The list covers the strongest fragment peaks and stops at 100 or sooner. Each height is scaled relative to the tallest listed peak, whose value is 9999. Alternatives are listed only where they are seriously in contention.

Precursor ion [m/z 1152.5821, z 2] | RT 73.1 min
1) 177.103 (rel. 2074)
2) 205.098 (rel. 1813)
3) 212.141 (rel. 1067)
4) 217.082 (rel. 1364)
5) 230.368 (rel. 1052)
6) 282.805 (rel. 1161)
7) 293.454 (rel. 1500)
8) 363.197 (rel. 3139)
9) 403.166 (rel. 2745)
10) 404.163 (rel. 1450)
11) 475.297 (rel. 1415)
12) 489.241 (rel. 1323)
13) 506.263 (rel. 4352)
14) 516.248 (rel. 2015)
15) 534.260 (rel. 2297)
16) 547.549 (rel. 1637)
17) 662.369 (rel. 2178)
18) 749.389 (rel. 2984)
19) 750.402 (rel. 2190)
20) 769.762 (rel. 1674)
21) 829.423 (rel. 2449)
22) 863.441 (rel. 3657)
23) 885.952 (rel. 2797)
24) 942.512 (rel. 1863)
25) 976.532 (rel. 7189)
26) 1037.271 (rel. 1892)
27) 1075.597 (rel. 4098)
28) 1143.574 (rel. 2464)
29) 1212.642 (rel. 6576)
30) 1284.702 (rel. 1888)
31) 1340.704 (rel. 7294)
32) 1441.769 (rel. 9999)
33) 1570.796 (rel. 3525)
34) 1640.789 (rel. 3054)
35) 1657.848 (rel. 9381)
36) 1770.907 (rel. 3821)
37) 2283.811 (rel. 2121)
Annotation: 363.197 = y3, 662.369 = y5, 749.389 = y6, 863.441 = y7, 976.532 = y8, 1075.597 = y9, 1212.642 = y10, 1340.704 = y12, 1441.769 = y13, 1570.796 = y14, 1657.848 = y15, 829.423 = y15(2+), 1770.907 = y16, 885.952 = y16(2+), 942.512 = y17(2+), 205.098 = b2, 534.260 = b5, 1640.789 = y15-NH3, 403.166 = b4-H2O, 516.248 = b5-H2O, 177.103 = a2, 506.263 = a5, 1143.574 = precursor-H2O(2+), 217.082 = int. TD
Peptide candidates:
- GFTDLLSETGAHVLNSWLSTR (confidence 99%)
Formula: C102H158N28O33
Theoretical neutral mass: 2303.1546 Da
Mass error: -2.2 ppm
Explained intensity: 82%
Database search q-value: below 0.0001
From protein: Elongation factor 1-beta (FUG_LOCUS257877, A0A2H3FTD3)
Position in protein: 2-22
Taxon: Gibberella zeae
Order taken from the database: G1-F2, T3-D4, G10-A11, W17-L18, S19-R21

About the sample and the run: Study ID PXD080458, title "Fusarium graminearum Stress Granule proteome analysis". The sample originates from Fusarium graminearum. Proteolysis was carried out with trypsin. MS used: Q Exactive.